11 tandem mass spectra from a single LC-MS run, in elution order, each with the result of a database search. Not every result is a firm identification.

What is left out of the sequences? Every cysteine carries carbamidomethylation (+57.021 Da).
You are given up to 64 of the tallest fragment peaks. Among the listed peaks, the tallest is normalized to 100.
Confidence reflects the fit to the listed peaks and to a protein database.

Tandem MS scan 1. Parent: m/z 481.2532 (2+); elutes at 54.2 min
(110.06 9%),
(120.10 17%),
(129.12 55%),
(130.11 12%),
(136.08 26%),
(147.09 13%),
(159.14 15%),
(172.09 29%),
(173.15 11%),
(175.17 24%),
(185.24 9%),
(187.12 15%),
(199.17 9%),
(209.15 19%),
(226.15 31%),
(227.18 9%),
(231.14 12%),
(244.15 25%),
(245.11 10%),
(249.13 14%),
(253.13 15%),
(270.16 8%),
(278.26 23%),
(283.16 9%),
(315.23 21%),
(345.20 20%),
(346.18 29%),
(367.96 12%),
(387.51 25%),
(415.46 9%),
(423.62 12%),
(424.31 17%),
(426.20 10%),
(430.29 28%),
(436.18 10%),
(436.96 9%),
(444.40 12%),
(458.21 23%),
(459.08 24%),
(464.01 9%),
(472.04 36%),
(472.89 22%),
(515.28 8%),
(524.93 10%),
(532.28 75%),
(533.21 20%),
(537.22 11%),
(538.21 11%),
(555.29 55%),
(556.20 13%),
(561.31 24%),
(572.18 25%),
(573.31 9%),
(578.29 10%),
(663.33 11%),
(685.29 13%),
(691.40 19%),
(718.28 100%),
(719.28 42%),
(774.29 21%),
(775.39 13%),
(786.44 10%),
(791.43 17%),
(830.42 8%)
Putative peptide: EFIQEPAK - high, 85%
Peak annotations:
(110.06 9%) (unknown),
(120.10 17%) (imm(F)),
(129.12 55%) (y1-H2O),
(130.11 12%) (unknown),
(136.08 26%) (unknown),
(147.09 13%) (y1),
(159.14 15%) (unknown),
(172.09 29%) (unknown),
(173.15 11%) (unknown),
(175.17 24%) (unknown),
(185.24 9%) (unknown),
(187.12 15%) (unknown),
(199.17 9%) (unknown),
(209.15 19%) (unknown),
(226.15 31%) (unknown),
(227.18 9%) (unknown),
(231.14 12%) (unknown),
(244.15 25%) (unknown),
(245.11 10%) (unknown),
(249.13 14%) (a2),
(253.13 15%) (unknown),
(270.16 8%) (unknown),
(278.26 23%) (unknown),
(283.16 9%) (unknown),
(315.23 21%) (y3),
(345.20 20%) (unknown),
(346.18 29%) (unknown),
(367.96 12%) (unknown),
(387.51 25%) (unknown),
(415.46 9%) (unknown),
(423.62 12%) (unknown),
(424.31 17%) (unknown),
(426.20 10%) (unknown),
(430.29 28%) (unknown),
(436.18 10%) (unknown),
(436.96 9%) (unknown),
(444.40 12%) (y4),
(458.21 23%) (unknown),
(459.08 24%) (unknown),
(464.01 9%) (unknown),
(472.04 36%) (parent-H2O^2),
(472.89 22%) (unknown),
(515.28 8%) (unknown),
(524.93 10%) (unknown),
(532.28 75%) (unknown),
(533.21 20%) (unknown),
(537.22 11%) (unknown),
(538.21 11%) (unknown),
(555.29 55%) (y5-NH3),
(556.20 13%) (y5-NH3 isotope),
(561.31 24%) (unknown),
(572.18 25%) (y5),
(573.31 9%) (y5 isotope),
(578.29 10%) (unknown),
(663.33 11%) (unknown),
(685.29 13%) (y6),
(691.40 19%) (unknown),
(718.28 100%) (unknown),
(719.28 42%) (unknown),
(774.29 21%) (unknown),
(775.39 13%) (unknown),
(786.44 10%) (unknown),
(791.43 17%) (unknown),
(830.42 8%) (unknown)

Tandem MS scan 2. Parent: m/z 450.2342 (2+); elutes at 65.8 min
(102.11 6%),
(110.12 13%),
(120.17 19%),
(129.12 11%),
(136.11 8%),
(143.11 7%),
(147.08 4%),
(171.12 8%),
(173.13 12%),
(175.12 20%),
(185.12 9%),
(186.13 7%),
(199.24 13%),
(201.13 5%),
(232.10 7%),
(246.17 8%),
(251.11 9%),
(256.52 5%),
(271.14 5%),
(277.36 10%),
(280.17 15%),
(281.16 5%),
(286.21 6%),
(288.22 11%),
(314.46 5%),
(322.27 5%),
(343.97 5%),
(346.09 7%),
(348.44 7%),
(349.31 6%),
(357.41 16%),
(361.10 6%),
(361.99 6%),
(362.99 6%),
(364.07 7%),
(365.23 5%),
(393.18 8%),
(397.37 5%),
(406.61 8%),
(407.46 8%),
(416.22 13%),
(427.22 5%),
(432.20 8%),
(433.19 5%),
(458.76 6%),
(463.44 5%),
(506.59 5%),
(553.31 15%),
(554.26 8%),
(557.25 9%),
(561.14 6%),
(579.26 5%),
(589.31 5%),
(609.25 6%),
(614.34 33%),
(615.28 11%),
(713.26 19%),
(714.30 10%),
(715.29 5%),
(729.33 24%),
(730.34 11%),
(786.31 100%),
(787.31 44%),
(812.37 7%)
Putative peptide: IGDYYLR - moderate, 70%
Peak annotations:
(102.11 6%) (unknown),
(110.12 13%) (unknown),
(120.17 19%) (unknown),
(129.12 11%) (unknown),
(136.11 8%) (imm(Y)),
(143.11 7%) (a2),
(147.08 4%) (unknown),
(171.12 8%) (b2),
(173.13 12%) (unknown),
(175.12 20%) (y1),
(185.12 9%) (unknown),
(186.13 7%) (unknown),
(199.24 13%) (unknown),
(201.13 5%) (unknown),
(232.10 7%) (unknown),
(246.17 8%) (unknown),
(251.11 9%) (unknown),
(256.52 5%) (unknown),
(271.14 5%) (y2-NH3),
(277.36 10%) (unknown),
(280.17 15%) (unknown),
(281.16 5%) (unknown),
(286.21 6%) (b3),
(288.22 11%) (y2),
(314.46 5%) (unknown),
(322.27 5%) (unknown),
(343.97 5%) (unknown),
(346.09 7%) (unknown),
(348.44 7%) (unknown),
(349.31 6%) (unknown),
(357.41 16%) (unknown),
(361.10 6%) (unknown),
(361.99 6%) (unknown),
(362.99 6%) (unknown),
(364.07 7%) (unknown),
(365.23 5%) (unknown),
(393.18 8%) (unknown),
(397.37 5%) (unknown),
(406.61 8%) (unknown),
(407.46 8%) (unknown),
(416.22 13%) (unknown),
(427.22 5%) (unknown),
(432.20 8%) (unknown),
(433.19 5%) (unknown),
(458.76 6%) (unknown),
(463.44 5%) (unknown),
(506.59 5%) (unknown),
(553.31 15%) (unknown),
(554.26 8%) (unknown),
(557.25 9%) (unknown),
(561.14 6%) (unknown),
(579.26 5%) (unknown),
(589.31 5%) (unknown),
(609.25 6%) (unknown),
(614.34 33%) (y4),
(615.28 11%) (y4 isotope),
(713.26 19%) (unknown),
(714.30 10%) (unknown),
(715.29 5%) (unknown),
(729.33 24%) (y5),
(730.34 11%) (y5 isotope),
(786.31 100%) (y6),
(787.31 44%) (y6 isotope),
(812.37 7%) (unknown)

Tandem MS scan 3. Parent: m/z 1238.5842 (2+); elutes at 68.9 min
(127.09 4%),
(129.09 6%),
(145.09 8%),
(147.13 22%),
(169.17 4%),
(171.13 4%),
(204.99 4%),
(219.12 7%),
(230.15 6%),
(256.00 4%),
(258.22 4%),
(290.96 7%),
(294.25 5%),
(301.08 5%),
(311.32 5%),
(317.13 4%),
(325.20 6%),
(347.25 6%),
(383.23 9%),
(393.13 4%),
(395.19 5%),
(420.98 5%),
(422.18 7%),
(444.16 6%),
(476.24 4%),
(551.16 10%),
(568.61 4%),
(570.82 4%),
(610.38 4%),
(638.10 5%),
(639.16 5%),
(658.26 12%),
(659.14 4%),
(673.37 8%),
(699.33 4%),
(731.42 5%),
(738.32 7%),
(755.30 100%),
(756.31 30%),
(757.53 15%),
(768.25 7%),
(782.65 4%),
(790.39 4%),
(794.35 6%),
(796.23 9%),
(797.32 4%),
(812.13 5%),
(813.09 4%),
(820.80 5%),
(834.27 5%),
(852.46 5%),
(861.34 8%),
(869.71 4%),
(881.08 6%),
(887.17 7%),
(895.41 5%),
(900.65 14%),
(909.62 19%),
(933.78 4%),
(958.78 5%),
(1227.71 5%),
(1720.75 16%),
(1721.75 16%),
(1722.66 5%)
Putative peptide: no reliable match

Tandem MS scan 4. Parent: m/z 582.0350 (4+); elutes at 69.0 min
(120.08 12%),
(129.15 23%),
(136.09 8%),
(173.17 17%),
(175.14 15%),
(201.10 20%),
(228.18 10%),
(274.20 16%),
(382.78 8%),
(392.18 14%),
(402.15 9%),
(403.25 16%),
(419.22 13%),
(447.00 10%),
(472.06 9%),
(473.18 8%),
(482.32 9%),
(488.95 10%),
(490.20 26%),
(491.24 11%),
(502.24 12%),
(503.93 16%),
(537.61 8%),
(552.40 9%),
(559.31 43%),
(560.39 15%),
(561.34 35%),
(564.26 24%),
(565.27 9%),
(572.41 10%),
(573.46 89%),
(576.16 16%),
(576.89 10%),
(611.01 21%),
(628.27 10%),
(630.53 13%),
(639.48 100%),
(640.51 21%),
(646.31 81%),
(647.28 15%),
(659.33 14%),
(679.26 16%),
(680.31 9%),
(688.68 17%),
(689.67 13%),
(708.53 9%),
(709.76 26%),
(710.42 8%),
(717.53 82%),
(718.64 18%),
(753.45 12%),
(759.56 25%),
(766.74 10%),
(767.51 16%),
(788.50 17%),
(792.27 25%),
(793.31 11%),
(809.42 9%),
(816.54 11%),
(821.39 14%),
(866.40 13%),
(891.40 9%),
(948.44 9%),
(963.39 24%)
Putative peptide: NKCEFLVGVGVDGKDNTVGCR picked at isotope +1 - high, 90%
Peak annotations:
(120.08 12%) (imm(F)),
(129.15 23%) (unknown),
(136.09 8%) (unknown),
(173.17 17%) (unknown),
(175.14 15%) (y1),
(201.10 20%) (unknown),
(228.18 10%) (unknown),
(274.20 16%) (unknown),
(382.78 8%) (unknown),
(392.18 14%) (y3),
(402.15 9%) (unknown),
(403.25 16%) (b3),
(419.22 13%) (unknown),
(447.00 10%) (unknown),
(472.06 9%) (unknown),
(473.18 8%) (unknown),
(482.32 9%) (unknown),
(488.95 10%) (unknown),
(490.20 26%) (unknown),
(491.24 11%) (unknown),
(502.24 12%) (unknown),
(503.93 16%) (y9^2),
(537.61 8%) (unknown),
(552.40 9%) (unknown),
(559.31 43%) (unknown),
(560.39 15%) (unknown),
(561.34 35%) (y10^2),
(564.26 24%) (unknown),
(565.27 9%) (unknown),
(572.41 10%) (unknown),
(573.46 89%) (unknown),
(576.16 16%) (unknown),
(576.89 10%) (unknown),
(611.01 21%) (y11^2),
(628.27 10%) (unknown),
(630.53 13%) (unknown),
(639.48 100%) (y12^2),
(640.51 21%) (unknown),
(646.31 81%) (unknown),
(647.28 15%) (unknown),
(659.33 14%) (unknown),
(679.26 16%) (b5),
(680.31 9%) (unknown),
(688.68 17%) (unknown),
(689.67 13%) (unknown),
(708.53 9%) (unknown),
(709.76 26%) (unknown),
(710.42 8%) (unknown),
(717.53 82%) (y14^2),
(718.64 18%) (unknown),
(753.45 12%) (unknown),
(759.56 25%) (unknown),
(766.74 10%) (unknown),
(767.51 16%) (unknown),
(788.50 17%) (unknown),
(792.27 25%) (b6),
(793.31 11%) (b6 isotope),
(809.42 9%) (unknown),
(816.54 11%) (unknown),
(821.39 14%) (y7),
(866.40 13%) (unknown),
(891.40 9%) (b7),
(948.44 9%) (b8),
(963.39 24%) (unknown)

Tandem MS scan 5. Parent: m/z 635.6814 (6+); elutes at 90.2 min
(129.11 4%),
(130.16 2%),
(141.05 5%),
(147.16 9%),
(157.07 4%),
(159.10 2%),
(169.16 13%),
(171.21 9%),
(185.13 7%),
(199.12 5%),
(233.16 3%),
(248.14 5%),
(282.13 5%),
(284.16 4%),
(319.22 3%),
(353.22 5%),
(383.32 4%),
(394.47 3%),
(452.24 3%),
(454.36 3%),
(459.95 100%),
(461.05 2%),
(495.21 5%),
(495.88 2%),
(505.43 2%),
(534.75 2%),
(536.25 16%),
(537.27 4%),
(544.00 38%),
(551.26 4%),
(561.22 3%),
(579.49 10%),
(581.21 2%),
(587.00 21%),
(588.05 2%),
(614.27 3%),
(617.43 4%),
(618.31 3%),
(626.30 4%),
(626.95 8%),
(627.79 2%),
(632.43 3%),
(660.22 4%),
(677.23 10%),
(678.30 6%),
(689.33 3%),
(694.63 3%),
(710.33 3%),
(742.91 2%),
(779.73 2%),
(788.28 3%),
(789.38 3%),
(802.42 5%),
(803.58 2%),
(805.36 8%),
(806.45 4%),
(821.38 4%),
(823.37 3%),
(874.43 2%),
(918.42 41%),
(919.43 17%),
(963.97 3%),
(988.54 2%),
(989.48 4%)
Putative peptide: no peptide assigned

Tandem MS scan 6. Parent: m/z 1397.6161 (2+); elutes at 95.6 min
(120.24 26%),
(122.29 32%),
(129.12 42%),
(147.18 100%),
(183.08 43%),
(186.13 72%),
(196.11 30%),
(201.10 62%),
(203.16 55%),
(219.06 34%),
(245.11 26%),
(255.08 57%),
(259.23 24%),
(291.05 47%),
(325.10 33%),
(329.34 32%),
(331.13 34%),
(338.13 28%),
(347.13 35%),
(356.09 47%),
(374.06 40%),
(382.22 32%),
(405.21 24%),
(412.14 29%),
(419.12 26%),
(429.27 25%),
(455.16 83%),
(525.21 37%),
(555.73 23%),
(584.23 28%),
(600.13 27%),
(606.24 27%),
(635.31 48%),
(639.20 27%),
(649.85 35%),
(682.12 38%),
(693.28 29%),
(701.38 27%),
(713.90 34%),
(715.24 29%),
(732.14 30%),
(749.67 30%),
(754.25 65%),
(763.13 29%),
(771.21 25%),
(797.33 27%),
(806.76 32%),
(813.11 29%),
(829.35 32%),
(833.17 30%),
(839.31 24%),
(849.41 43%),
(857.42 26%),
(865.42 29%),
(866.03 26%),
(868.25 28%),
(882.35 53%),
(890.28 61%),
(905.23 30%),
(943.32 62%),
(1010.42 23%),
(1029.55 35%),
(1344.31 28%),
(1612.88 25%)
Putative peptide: NASTVSSNEYEFIELNNQDEEYAK - high, 90%
Peak annotations:
(120.24 26%) (imm(F)),
(122.29 32%) (unknown),
(129.12 42%) (y1-H2O),
(147.18 100%) (y1),
(183.08 43%) (unknown),
(186.13 72%) (b2),
(196.11 30%) (unknown),
(201.10 62%) (unknown),
(203.16 55%) (unknown),
(219.06 34%) (unknown),
(245.11 26%) (a3),
(255.08 57%) (b3-H2O),
(259.23 24%) (unknown),
(291.05 47%) (unknown),
(325.10 33%) (unknown),
(329.34 32%) (unknown),
(331.13 34%) (unknown),
(338.13 28%) (unknown),
(347.13 35%) (unknown),
(356.09 47%) (b4-H2O),
(374.06 40%) (b4),
(382.22 32%) (unknown),
(405.21 24%) (unknown),
(412.14 29%) (unknown),
(419.12 26%) (unknown),
(429.27 25%) (unknown),
(455.16 83%) (b5-H2O),
(525.21 37%) (unknown),
(555.73 23%) (unknown),
(584.23 28%) (unknown),
(600.13 27%) (unknown),
(606.24 27%) (unknown),
(635.31 48%) (unknown),
(639.20 27%) (y5),
(649.85 35%) (unknown),
(682.12 38%) (unknown),
(693.28 29%) (unknown),
(701.38 27%) (unknown),
(713.90 34%) (unknown),
(715.24 29%) (unknown),
(732.14 30%) (unknown),
(749.67 30%) (unknown),
(754.25 65%) (y6),
(763.13 29%) (unknown),
(771.21 25%) (unknown),
(797.33 27%) (unknown),
(806.76 32%) (y13^2),
(813.11 29%) (unknown),
(829.35 32%) (unknown),
(833.17 30%) (unknown),
(839.31 24%) (unknown),
(849.41 43%) (unknown),
(857.42 26%) (unknown),
(865.42 29%) (y7-NH3),
(866.03 26%) (unknown),
(868.25 28%) (unknown),
(882.35 53%) (y7),
(890.28 61%) (b9),
(905.23 30%) (unknown),
(943.32 62%) (unknown),
(1010.42 23%) (unknown),
(1029.55 35%) (unknown),
(1344.31 28%) (unknown),
(1612.88 25%) (y13)

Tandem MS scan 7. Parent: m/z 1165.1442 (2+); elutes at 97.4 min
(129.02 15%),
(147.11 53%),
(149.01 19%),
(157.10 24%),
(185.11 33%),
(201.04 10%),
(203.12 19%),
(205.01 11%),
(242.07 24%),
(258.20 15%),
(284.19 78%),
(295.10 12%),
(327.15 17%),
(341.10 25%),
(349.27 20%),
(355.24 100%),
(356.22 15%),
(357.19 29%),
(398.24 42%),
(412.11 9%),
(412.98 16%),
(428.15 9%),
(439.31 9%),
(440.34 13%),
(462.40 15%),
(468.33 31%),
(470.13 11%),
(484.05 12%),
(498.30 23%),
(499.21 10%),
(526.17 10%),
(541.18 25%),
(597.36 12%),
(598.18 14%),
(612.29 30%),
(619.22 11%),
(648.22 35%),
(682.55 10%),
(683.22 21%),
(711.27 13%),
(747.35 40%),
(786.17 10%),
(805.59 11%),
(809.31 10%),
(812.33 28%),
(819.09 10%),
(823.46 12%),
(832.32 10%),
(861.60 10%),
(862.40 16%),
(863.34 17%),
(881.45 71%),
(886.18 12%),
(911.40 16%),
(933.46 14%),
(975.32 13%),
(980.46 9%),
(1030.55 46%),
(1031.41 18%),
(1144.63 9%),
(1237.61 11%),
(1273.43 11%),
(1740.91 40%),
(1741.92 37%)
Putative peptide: unassigned

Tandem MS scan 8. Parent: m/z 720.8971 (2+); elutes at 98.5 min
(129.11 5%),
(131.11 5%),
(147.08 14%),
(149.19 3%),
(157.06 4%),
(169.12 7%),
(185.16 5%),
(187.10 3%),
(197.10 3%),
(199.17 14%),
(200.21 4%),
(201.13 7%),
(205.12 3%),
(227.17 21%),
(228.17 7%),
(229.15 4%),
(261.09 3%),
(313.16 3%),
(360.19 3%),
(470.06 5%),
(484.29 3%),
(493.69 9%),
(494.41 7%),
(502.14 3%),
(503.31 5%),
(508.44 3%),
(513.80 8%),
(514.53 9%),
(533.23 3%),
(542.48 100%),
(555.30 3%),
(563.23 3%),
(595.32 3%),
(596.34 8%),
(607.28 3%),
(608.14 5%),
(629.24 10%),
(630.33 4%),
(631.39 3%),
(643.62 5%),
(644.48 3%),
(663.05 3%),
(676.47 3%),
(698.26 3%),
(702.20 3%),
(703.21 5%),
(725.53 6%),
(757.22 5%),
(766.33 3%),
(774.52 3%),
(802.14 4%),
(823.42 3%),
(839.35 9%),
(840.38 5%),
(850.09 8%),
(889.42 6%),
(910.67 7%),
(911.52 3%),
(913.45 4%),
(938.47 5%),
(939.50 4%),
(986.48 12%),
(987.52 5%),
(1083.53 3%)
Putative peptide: IIMPPSALDQLSR - high, 90%
Peak annotations:
(129.11 5%) (unknown),
(131.11 5%) (unknown),
(147.08 14%) (unknown),
(149.19 3%) (unknown),
(157.06 4%) (y1-H2O),
(169.12 7%) (unknown),
(185.16 5%) (unknown),
(187.10 3%) (unknown),
(197.10 3%) (unknown),
(199.17 14%) (a2),
(200.21 4%) (unknown),
(201.13 7%) (unknown),
(205.12 3%) (unknown),
(227.17 21%) (b2),
(228.17 7%) (unknown),
(229.15 4%) (unknown),
(261.09 3%) (unknown),
(313.16 3%) (unknown),
(360.19 3%) (unknown),
(470.06 5%) (unknown),
(484.29 3%) (unknown),
(493.69 9%) (y9^2),
(494.41 7%) (unknown),
(502.14 3%) (unknown),
(503.31 5%) (y4),
(508.44 3%) (unknown),
(513.80 8%) (unknown),
(514.53 9%) (unknown),
(533.23 3%) (unknown),
(542.48 100%) (y10^2),
(555.30 3%) (unknown),
(563.23 3%) (unknown),
(595.32 3%) (unknown),
(596.34 8%) (unknown),
(607.28 3%) (unknown),
(608.14 5%) (unknown),
(629.24 10%) (unknown),
(630.33 4%) (unknown),
(631.39 3%) (unknown),
(643.62 5%) (unknown),
(644.48 3%) (unknown),
(663.05 3%) (unknown),
(676.47 3%) (unknown),
(698.26 3%) (unknown),
(702.20 3%) (unknown),
(703.21 5%) (unknown),
(725.53 6%) (unknown),
(757.22 5%) (unknown),
(766.33 3%) (unknown),
(774.52 3%) (unknown),
(802.14 4%) (unknown),
(823.42 3%) (b8),
(839.35 9%) (unknown),
(840.38 5%) (unknown),
(850.09 8%) (unknown),
(889.42 6%) (y8),
(910.67 7%) (unknown),
(911.52 3%) (unknown),
(913.45 4%) (unknown),
(938.47 5%) (b9),
(939.50 4%) (unknown),
(986.48 12%) (y9),
(987.52 5%) (y9 isotope),
(1083.53 3%) (y10)

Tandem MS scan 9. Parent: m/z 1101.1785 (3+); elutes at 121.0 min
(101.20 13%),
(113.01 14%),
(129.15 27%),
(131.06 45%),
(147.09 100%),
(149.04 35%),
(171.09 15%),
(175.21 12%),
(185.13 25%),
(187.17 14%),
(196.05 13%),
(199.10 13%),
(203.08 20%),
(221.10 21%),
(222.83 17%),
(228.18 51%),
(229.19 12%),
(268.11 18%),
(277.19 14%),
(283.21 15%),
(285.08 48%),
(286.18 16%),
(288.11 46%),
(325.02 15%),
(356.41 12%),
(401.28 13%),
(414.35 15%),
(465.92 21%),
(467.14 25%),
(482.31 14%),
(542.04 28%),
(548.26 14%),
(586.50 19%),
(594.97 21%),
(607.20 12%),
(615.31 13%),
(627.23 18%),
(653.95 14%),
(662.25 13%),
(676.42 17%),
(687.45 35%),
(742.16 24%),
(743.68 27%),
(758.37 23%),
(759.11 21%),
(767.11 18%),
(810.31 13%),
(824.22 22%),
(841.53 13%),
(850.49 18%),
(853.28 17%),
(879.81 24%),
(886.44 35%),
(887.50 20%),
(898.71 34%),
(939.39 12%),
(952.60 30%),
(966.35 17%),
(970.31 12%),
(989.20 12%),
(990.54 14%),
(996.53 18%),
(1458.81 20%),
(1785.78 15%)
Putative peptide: none found

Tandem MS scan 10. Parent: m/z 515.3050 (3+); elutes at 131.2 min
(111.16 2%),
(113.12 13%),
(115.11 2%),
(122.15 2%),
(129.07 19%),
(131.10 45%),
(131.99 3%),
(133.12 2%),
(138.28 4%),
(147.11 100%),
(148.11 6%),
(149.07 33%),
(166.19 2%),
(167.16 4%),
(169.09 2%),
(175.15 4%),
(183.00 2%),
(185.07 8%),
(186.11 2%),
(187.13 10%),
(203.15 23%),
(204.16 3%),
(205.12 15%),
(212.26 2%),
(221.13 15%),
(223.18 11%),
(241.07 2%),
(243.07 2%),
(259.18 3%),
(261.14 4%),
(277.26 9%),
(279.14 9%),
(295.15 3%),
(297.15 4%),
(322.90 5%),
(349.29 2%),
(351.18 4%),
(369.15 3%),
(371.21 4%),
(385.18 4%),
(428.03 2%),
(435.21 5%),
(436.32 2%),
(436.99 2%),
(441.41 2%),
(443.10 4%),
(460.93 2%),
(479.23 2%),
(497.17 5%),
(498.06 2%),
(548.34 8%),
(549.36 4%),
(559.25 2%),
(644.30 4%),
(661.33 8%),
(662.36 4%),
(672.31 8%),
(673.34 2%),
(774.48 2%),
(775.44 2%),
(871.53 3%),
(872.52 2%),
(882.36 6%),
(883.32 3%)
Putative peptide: unidentified

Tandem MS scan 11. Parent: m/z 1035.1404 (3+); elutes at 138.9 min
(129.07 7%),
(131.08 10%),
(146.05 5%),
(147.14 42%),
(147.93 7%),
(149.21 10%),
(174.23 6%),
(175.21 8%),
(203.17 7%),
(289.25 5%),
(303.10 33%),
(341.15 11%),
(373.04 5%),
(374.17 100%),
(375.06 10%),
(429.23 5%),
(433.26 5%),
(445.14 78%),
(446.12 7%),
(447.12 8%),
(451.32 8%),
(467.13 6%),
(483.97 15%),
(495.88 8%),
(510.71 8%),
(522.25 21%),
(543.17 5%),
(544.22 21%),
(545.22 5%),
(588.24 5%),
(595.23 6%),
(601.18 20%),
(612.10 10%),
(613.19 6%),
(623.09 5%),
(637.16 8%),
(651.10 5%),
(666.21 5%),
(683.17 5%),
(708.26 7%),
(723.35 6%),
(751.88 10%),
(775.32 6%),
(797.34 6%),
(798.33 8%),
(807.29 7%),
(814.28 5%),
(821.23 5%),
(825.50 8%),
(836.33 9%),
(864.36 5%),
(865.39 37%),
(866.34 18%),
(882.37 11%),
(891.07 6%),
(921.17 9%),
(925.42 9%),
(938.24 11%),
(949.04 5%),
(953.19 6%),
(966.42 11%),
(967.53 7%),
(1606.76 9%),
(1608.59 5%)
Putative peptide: unidentified

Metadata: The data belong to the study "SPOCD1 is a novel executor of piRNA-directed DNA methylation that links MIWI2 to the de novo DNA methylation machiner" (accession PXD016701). Sample source (organism): Mus musculus. E16.5 foetal testes (50 per replicate) lysed hypotonically, benzonase-treated, anti-HA magnetic bead IP, Rapigest elution, trypsin digestion, STAGE-tip desalting; nanoLC (50 cm EasySpray) on Orbitrap Fusion Lumos, label-free DDA. Sample conditions: material: foetal testis; time: embryonic day 16.5; genotype: wild type; treatment: benzonase; extract: anti-HA immunoprecipitation. The proteins underwent trypsin digestion. Fragmentation: HCD; instrument: Orbitrap Fusion Lumos. Low-resolution MS/MS; allow 0.5 m/z on fragment masses.